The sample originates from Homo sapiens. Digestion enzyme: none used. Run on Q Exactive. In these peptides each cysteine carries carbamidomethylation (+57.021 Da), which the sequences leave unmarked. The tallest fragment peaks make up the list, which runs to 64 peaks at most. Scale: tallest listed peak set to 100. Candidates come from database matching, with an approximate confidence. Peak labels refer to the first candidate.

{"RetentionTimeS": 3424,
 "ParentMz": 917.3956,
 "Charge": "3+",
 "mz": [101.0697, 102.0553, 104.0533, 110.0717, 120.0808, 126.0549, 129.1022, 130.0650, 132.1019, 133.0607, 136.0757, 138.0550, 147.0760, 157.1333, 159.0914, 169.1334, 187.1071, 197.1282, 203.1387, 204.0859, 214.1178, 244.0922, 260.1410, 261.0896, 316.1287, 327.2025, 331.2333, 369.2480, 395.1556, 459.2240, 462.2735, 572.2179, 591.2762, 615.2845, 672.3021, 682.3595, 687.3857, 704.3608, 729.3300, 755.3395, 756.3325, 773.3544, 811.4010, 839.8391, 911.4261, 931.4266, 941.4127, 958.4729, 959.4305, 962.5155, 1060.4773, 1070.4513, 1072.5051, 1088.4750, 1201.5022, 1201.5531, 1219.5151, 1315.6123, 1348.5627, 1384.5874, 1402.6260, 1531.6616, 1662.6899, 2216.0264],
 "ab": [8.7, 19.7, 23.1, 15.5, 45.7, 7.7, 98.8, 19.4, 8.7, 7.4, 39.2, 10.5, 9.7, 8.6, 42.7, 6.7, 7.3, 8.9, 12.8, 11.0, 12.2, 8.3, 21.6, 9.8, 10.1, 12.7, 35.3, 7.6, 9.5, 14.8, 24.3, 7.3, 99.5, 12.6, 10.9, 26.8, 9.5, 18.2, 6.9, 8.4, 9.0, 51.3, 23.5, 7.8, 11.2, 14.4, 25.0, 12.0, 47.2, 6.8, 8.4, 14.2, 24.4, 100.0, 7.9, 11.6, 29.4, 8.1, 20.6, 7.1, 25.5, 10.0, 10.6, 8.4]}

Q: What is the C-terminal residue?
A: L/I = leucine or isoleucine.

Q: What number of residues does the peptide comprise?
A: 23 residues.

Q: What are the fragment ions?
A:
  1088.4750 b(9)
  773.3544 b(7)
  959.4305 b(8)
  120.0808 imm. F
  159.0914 imm. W
  136.0757 imm. Y
  331.2333 y(3)
  1219.5151 b(10)
  682.3595 y(6)
  1402.6260 y(12)
  941.4127 b(8)-H2O
  1072.5051 y(9)
  462.2735 y(4)
  811.4010 y(7)
  104.0533 imm. M
  260.1410 internal-MK
  1348.5627 b(11)
  102.0553 imm. E
  1070.4513 b(9)-H2O
  203.1387 y(2)
  615.2845 b(5)
  958.4729 y(8)
  1201.5531 y(10)
  672.3021 b(6)
  316.1287 internal-WE
  1531.6616 y(13)
  261.0896 internal-EM
  756.3325 b(7)-NH3
  132.1019 y(1)
  101.0697 imm. Q
  755.3395 b(7)-H2O
  1060.4773 a(9)
  244.0922 internal-DQ
  1201.5022 b(10)-H2O
  839.8391 b(14)(2+)

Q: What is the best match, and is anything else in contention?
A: TRDQNGTWEMESNENFEGYMKAL
Confidence in the match: secure, 99%